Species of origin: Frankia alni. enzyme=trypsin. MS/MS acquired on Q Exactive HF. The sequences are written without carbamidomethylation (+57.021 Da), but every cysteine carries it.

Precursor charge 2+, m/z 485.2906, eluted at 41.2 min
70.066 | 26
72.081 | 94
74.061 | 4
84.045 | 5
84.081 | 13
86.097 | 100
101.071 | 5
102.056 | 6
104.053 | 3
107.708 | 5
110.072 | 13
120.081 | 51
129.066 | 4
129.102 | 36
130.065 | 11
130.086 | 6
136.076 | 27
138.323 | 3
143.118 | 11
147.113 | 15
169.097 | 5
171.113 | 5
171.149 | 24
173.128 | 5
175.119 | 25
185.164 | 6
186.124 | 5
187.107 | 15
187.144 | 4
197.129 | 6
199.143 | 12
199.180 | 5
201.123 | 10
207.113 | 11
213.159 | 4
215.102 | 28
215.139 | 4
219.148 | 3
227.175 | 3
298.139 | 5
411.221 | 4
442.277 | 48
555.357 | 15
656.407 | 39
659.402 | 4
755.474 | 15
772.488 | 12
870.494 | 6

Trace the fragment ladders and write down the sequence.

Precursor record: m/z 485.2906 | charge 2+ | neutral mass 968.567 Da.

The y ladder begins at 19.018 (water plus a proton) and is read from the C-terminus:
y1 175.119: +156.101 = R
y? 442.277: +267.158 = a gap of unknown composition
y? 555.357: +113.080 = L/I
y? 656.407: +101.050 = T
y? 755.474: +99.067 = V
y? 870.494: +115.020 = D
From the last y ion up to MH+: 99.08 = V

Together the steps give VDVTL(267.158 Da)R, with each open stretch written as its mass. Each L may be isoleucine.

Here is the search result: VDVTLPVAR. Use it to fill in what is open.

- PVA: calculated 267.158, observed 267.158
Calculated mass 968.565 Da; observed 968.567 Da.

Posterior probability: 99%
Matched peaks:
y1+	175.119
y4+	442.277
y5+	555.357
y6+	656.407
y7+	755.474
y8+	870.494
b2+	215.102
a2+	187.107
internal VA-CO	143.118
internal VA	171.113
internal VT-CO	173.128
internal TL-CO	187.144
internal PV	197.129
internal VT	201.123
internal TL	215.139
imm. P	70.066
imm. V	72.081
imm. T	74.061
imm. L/I	86.097